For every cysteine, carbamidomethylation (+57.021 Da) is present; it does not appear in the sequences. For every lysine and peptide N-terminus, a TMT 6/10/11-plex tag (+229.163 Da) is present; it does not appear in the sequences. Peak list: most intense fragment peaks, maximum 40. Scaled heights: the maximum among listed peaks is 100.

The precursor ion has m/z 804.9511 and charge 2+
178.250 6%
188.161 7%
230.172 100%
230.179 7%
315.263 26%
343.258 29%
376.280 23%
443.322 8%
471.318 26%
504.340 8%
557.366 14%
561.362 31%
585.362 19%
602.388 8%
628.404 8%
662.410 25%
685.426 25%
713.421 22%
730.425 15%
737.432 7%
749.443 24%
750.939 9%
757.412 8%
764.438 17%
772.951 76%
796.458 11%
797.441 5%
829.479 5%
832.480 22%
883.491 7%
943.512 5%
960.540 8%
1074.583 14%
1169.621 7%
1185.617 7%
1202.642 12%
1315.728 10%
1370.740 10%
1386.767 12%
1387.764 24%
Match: LQNQM(ox)STGQK (very strong, 99%)
PTMs: oxidation on M5 | Elemental formula: C61[13C]8H119N17[15N]2O22S | Calculated mass: 1607.8707 Da | Intensity explained: 76% | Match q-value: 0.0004 | Species: Desulfitobacterium hafniense | Measured neutral mass: 1607.888 Da | Order not fixed by the main ion series: none
Explained peaks:
| m/z | ion |
|---|---|
| 230.172 | intact tag |
| 315.263 | a1 |
| 343.258 | b1 |
| 376.280 | y1 |
| 443.322 | a2 |
| 471.318 | b2 |
| 504.340 | y2 |
| 557.366 | a3 |
| 561.362 | y3 |
| 585.362 | b3 |
| 662.410 | y4 |
| 685.426 | a4 |
| 713.421 | b4 |
| 749.443 | y5 |
| 772.951 | p-CH4SO^2+ |
| 796.458 | b5-CH4SO |
| 832.480 | y6-CH4SO |
| 883.491 | b6-CH4SO |
| 960.540 | y7-CH4SO |
| 1074.583 | y8-CH4SO |
| 1169.621 | b9-CH4SO |
| 1202.642 | y9-CH4SO |

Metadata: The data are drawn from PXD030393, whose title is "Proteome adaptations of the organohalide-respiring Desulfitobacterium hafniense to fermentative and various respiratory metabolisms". Species: Desulfitobacterium hafniense DCB-2. Conditions of this sample: strain: DCB-2; material: cells; extract: OFF-Gel peptide fraction; fraction: 12. Protease for the digest: trypsin. MS instrument: Orbitrap Fusion Lumos | fragmentation: HCD.